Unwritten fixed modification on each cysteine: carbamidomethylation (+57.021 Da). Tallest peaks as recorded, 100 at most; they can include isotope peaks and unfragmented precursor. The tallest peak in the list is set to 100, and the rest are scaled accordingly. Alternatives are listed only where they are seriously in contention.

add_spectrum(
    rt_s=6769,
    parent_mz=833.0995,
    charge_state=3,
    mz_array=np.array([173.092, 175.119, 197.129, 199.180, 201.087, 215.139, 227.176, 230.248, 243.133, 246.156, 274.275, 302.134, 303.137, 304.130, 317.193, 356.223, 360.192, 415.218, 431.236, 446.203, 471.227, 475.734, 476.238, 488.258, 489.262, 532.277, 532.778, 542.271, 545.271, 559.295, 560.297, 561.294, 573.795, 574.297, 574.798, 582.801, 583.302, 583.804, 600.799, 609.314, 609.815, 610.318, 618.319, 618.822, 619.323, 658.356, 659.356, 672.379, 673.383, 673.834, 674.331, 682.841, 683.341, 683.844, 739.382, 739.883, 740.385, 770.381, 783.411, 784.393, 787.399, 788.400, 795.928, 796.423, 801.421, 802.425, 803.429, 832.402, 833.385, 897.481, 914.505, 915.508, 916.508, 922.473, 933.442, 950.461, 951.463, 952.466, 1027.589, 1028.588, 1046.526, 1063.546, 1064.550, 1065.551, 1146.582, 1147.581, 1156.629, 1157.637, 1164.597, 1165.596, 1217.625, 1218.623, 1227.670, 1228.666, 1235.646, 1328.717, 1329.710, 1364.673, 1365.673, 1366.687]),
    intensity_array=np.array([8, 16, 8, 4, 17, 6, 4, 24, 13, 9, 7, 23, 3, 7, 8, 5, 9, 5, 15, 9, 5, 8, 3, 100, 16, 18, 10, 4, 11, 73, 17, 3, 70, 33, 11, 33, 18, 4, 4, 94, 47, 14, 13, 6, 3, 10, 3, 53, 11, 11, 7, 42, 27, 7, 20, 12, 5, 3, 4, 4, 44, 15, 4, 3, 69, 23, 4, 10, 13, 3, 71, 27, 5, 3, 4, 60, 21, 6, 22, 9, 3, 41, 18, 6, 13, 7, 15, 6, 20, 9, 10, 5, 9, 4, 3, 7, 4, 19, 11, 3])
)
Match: VYM[Oxidation]AAVLEYLTAEILELAGNAAR (90%)
Molecular formula: C112H181N27O35S
Precursor error: -6.7 ppm
Cleavages seen: 13 of 22
Fragment assignments: 175.119 y1, 246.156 y2, 317.193 y3, 431.236 y4, 488.258 y5, 559.295 y6, 672.379 y7, 801.421 y8, 914.505 y9, 1027.589 y10, 1156.629 y11, 1227.670 y12, 1328.717 y13, 471.227 y5-NH3, 542.271 y6-NH3, 783.411 y8-H2O, 784.393 y8-NH3, 897.481 y9-NH3, 302.134 internal TAE, 415.218 internal LTAE, 303.137 internal TAE isotope, 489.262 y5 isotope, 560.297 y6 isotope, 673.383 y7 isotope, 802.425 y8 isotope, 803.429 y8 2nd isotope, 915.508 y9 isotope, 916.508 y9 2nd isotope, 1028.588 y10 isotope, 1157.637 y11 isotope, 1228.666 y12 isotope, 1329.710 y13 isotope

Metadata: Species: Homo sapiens. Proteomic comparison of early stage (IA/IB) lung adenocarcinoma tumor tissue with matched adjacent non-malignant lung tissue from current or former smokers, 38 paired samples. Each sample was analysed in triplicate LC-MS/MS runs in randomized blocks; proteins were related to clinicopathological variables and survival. Conditions of this sample: material: lung tissue; clinical group: adjacent non-malignant lung tissue; method: nanoLC-MS/MS, Q Exactive Plus, data-dependent, label-free. Fragmentation = HCD.